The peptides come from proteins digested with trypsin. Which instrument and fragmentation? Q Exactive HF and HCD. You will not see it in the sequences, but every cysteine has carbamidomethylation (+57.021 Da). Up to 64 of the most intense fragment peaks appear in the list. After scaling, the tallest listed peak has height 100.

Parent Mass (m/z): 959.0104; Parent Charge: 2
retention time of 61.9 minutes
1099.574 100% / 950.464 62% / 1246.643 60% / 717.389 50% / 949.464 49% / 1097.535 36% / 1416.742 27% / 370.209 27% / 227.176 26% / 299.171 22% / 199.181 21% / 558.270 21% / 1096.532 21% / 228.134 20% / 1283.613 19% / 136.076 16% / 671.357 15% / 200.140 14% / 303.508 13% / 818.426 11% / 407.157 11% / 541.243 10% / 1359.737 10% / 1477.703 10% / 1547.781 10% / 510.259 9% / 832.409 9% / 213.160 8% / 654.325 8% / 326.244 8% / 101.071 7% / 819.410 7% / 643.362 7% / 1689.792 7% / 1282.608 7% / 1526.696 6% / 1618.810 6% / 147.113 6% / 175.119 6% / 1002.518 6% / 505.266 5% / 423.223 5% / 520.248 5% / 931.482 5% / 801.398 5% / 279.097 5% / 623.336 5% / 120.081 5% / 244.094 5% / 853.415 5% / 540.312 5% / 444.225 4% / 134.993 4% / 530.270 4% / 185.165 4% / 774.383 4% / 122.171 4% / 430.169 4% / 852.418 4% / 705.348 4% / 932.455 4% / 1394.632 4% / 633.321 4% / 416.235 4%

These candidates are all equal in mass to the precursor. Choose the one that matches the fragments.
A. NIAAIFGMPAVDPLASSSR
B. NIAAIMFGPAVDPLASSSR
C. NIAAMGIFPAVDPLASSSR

C, which is NIAAMGIFPAVDPLASSSR.

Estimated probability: 0.90
Interpreted peaks:
175.119  y1 +R
717.389  y7
832.409  y8 +D
931.482  y9 +V
1002.518  y10 +A
1099.574  y11 +P
1246.643  y12 +F
1359.737  y13 +I
1416.742  y14 +G
1547.781  y15 +M
774.383  y15(2+)
1618.810  y16 +A
228.134  b2 +NI
299.171  b3 +A
370.209  b4 +A
558.270  b6 +MG
671.357  b7 +I
818.426  b8 +F
541.243  b6-NH3
654.325  b7-NH3
801.398  b8-NH3
200.140  a2
643.362  a7
120.081  imm(F)